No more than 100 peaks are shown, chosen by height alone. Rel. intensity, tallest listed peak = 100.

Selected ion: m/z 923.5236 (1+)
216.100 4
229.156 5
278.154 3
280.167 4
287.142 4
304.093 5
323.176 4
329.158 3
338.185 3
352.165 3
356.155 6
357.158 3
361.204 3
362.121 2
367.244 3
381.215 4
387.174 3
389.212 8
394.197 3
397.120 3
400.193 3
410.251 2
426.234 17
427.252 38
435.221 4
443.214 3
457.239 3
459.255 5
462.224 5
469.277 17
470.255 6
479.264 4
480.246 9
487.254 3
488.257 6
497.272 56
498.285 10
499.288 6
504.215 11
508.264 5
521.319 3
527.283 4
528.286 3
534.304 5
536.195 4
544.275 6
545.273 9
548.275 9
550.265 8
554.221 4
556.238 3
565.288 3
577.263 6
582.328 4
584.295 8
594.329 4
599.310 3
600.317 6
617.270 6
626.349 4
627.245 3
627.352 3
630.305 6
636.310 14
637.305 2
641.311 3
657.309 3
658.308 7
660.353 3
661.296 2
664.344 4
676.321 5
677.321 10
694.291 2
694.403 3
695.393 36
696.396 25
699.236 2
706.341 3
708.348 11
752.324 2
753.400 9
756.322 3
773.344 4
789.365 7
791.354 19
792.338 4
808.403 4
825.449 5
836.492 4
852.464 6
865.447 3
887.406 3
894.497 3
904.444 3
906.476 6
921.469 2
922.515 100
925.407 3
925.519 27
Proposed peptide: SPLQAPTPL
Match probability: 99%
Molecular formula: C42H70N10O13 | Calculated monoisotopic mass: 922.5124 Da | Share of listed intensity explained: 32% | Backbone bonds with an ion: 6 of 8 | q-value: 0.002 | From protein: Eukaryotic translation initiation factor 4 gamma 1 (EIF4G1, Q04637) | Neutral mass: 922.516 Da | Stretches of unproven order: P2-L3, P8-L9
Annotated peaks:
  497.27 b5
  427.25 y4
  695.39 b7
  696.40 b7 isotope
  426.23 b4
  469.28 a5
  498.29 y5
  480.25 b5-17
  499.29 y5 isotope
  906.48 precursor-17
  229.16 y2
  836.49 y8
  594.33 b6
  626.35 y6
  479.26 b5-18
  627.35 y6 isotope

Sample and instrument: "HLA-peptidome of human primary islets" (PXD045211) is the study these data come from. The sample was taken from Homo sapiens. Islets lysed by bead beating in IGEPAL buffer; HLA-I complexes immunoprecipitated with W6/32 beads, peptides acid-eluted, 5 kDa filtered, C18 cleaned; nanoElute Aurora C18 60 min gradient on timsTOF SCP, DDA-PASEF. Recorded for this sample: material: pancreatic islets; clinical group: non-diabetic donor; treatment: none (untreated); extract: HLA class I-bound peptides (W6/32 immunoprecipitation). Keep in mind that nobody digested this sample with a protease before measuring it. Spectrometer: timsTOF SCP.